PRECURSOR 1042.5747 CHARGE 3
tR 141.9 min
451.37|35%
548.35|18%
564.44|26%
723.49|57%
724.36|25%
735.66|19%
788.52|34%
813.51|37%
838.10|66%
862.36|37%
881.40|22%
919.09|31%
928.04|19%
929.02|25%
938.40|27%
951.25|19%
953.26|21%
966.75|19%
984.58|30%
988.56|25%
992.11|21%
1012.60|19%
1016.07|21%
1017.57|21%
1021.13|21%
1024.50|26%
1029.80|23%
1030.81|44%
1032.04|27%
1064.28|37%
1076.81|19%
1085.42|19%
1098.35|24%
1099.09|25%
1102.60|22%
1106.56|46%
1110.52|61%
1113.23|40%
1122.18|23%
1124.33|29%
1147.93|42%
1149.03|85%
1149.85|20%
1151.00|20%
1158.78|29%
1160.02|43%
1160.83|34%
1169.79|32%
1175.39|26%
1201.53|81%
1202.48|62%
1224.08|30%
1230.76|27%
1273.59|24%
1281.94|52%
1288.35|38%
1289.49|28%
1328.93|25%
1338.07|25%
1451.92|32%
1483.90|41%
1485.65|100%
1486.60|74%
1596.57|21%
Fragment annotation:
m/z 451.37: y1 +K[TMTpro]
m/z 564.44: y2 +L
m/z 1451.92: y10
m/z 1273.59: y17^2
m/z 838.10: b9^2
m/z 881.40: b10^2 +S
m/z 938.40: b11^2 +L
m/z 1110.52: b14^2 +SEE
m/z 1160.02: b15^2 +V
m/z 1224.08: b16^2 +Q
m/z 1281.94: b17^2 +D
m/z 1017.57: y6-H2O
m/z 1099.09: y14-H2O^2
m/z 929.02: b11-H2O^2
m/z 1338.07: y18^2 or b18^2
Assignment: [TMTpro]-FQSLMSEK[TMTpro]DSLSEEVQDLK[TMTpro]
Certainty: 98%
Calculated mass: 3124.6784 Da
Explained intensity: 24%
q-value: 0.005
Organism: Homo sapiens
Measured neutral mass: 3124.702 Da

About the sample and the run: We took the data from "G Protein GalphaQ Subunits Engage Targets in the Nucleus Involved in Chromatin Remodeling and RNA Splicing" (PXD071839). The biological material was derived from Homo sapiens. The sample: strain: HEK293A; material: cells; extract: streptavidin pulldown of biotinylated proteins; multiplexed conditions: Galphaq(Q209L)-TurboID, Galphaq(wild type)-TurboID, TurboID-CaaX control. The proteins had been digested by trypsin. Which instrument and fragmentation? Orbitrap Fusion and CID. MS2 resolution: low (0.5 m/z tolerance).